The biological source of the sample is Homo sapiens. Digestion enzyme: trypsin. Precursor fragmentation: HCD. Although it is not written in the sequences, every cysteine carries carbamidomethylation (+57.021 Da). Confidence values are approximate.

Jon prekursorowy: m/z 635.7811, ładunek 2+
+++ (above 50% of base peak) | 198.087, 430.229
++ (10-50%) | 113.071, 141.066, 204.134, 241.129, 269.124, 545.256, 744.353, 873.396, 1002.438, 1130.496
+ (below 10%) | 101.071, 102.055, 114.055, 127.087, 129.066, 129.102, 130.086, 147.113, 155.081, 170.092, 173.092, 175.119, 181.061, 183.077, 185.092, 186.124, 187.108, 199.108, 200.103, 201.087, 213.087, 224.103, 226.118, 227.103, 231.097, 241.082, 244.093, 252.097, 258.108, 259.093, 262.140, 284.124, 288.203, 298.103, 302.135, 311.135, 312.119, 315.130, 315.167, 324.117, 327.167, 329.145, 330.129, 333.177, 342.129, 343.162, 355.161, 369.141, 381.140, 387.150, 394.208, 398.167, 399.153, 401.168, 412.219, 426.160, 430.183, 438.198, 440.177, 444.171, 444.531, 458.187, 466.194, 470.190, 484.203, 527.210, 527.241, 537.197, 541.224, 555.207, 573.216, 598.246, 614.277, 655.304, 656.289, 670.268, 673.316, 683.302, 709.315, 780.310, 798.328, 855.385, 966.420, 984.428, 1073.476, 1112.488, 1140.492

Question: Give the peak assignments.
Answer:
147.113,y1
204.134,y2
333.177,y3
430.229,y4
545.256,y5
673.316,y6
744.353,y7
873.396,y8
1002.438,y9
1073.476,y10
1130.496,y11
141.066,b1
198.087,b2
269.124,b3
398.167,b4
527.210,b5
598.246,b6
129.102,y1-H2O
130.086,y1-NH3
186.124,y2-H2O
187.108,y2-NH3
315.167,y3-H2O
412.219,y4-H2O
527.241,y5-H2O
655.304,y6-H2O
656.289,y6-NH3
855.385,y8-H2O
984.428,y9-H2O
1112.488,y11-H2O
113.071,a1
170.092,a2
241.129,a3
129.066,internal GA
173.092,internal AE-CO
183.077,internal AE-H2O
185.092,internal DP-CO
199.108,internal PE-CO
200.103,internal AQ
201.087,internal AE
213.087,internal DP
227.103,internal PE
231.097,internal EE-CO
241.082,internal EE-H2O
244.093,internal QD
258.108,internal GAE
259.093,internal EE
284.124,internal PEG
311.135,internal EAQ-H2O
312.119,internal AEE-H2O
315.130,internal AQD
324.117,internal DPE-H2O
329.145,internal EAQ
330.129,internal AEE
342.129,internal DPE
387.150,internal GAEE
399.153,internal DPEG
401.168,internal AEEA
444.171,internal EAQD
458.187,internal EEAQ
470.190,internal QDPE
101.071,imm Q
102.055,imm E

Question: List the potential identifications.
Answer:
* [Carbamyl]-PGAEEAQDPEGK: 0.99

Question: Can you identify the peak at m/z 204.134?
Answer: The annotation at m/z 204.134 is y2, which stands for the last 2 residues (GK), charge 1+.

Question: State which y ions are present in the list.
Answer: y1, y2, y3, y4, y5, y6, y7, y8, y9, y10 and y11.

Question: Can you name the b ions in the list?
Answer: b1, b2, b3, b4, b5 and b6.